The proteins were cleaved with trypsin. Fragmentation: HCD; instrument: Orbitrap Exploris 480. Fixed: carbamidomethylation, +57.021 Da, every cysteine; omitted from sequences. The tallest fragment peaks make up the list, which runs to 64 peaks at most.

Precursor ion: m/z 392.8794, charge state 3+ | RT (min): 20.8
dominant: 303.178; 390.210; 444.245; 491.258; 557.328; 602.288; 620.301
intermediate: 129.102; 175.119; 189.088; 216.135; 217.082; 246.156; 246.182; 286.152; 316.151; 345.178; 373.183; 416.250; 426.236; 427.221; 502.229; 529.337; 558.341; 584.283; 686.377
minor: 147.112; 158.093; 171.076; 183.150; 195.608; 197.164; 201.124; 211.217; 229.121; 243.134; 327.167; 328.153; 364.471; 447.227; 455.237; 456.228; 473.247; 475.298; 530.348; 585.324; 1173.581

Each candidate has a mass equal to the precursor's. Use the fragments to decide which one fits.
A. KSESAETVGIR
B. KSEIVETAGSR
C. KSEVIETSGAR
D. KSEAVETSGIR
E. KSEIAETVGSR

Candidate C.

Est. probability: 0.99
Assignments:
| m/z | ion |
|---|---|
| 158.093 | y1-NH3 |
| 171.076 | int(TS-H2O) |
| 175.119 | y1 |
| 189.088 | int(TS) |
| 195.608 | y4^2 |
| 216.135 | b2 |
| 217.082 | int(SE) |
| 243.134 | int(IE) |
| 246.156 | y2 |
| 286.152 | y3-NH3 |
| 303.178 | y3 |
| 316.151 | int(SEV) |
| 327.167 | b3-H2O |
| 328.153 | b3-NH3 |
| 345.178 | b3 |
| 373.183 | y4-NH3 |
| 390.210 | y4 |
| 416.250 | a4 |
| 426.236 | b4-H2O |
| 427.221 | b4-NH3 |
| 444.245 | b4 |
| 473.247 | y5-H2O |
| 491.258 | y5 |
| 529.337 | a5 |
| 557.328 | b5 |
| 602.288 | y6-H2O |
| 620.301 | y6 |
| 686.377 | b6 |